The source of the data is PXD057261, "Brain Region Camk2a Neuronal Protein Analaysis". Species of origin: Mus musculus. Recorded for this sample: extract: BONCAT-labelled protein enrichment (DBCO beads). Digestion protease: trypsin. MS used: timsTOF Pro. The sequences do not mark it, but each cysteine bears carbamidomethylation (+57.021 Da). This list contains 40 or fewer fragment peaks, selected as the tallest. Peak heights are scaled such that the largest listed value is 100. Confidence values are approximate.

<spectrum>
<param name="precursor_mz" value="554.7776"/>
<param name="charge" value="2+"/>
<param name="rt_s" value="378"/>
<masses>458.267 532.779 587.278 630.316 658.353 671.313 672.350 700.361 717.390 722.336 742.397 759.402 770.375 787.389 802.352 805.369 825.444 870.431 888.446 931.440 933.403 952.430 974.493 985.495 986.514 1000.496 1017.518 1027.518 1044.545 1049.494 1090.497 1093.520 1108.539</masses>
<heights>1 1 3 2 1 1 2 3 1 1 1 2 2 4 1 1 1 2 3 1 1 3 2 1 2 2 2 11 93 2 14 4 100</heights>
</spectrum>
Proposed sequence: RTEAELSM[Oxidation]R, high
Mods: oxidation on M8 | Precursor mass error: +5.8 ppm | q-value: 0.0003 | Protein: SRC kinase signaling inhibitor 1 (Srcin1, A0A571BG39) | Protein positions: 689-697 | Residues the ladder does not order: T2-E3, A4-E5, M8-R9
Ion assignments: y4-CH4SO 458.267 | b5 587.278 | b6 700.361 | y6 722.336 | b7-NH3 770.375 | b7 787.389 | b8-CH4SO 870.431 | y8 952.430 | precursor 1108.539